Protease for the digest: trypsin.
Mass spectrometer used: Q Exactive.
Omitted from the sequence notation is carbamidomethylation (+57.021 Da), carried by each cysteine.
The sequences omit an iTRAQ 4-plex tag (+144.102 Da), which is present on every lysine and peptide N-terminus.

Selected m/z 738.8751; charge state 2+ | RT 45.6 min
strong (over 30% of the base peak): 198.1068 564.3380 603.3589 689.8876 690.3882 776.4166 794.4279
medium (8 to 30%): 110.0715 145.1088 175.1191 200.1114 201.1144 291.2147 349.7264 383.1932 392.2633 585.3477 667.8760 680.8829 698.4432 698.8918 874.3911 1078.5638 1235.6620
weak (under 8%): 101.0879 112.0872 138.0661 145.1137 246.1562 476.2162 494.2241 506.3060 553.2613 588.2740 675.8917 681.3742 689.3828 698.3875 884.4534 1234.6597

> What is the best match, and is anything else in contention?
1. RPPS[+79.9663]PDPNTK (99%)

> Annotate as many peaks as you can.
* 112.0872 = imm R-17
* 145.1088 = whole tag
* 291.2147 = y1
* 392.2633 = y2
* 506.3060 = y3
* 564.3380 = b4-98
* 585.3477 = y4-18
* 603.3589 = y4
* 689.8876 = p-98^2
* 690.3882 = p-98^2 M+1
* 776.4166 = b6-98
* 874.3911 = b6
* 884.4534 = y7-98
* 1078.5638 = y9-98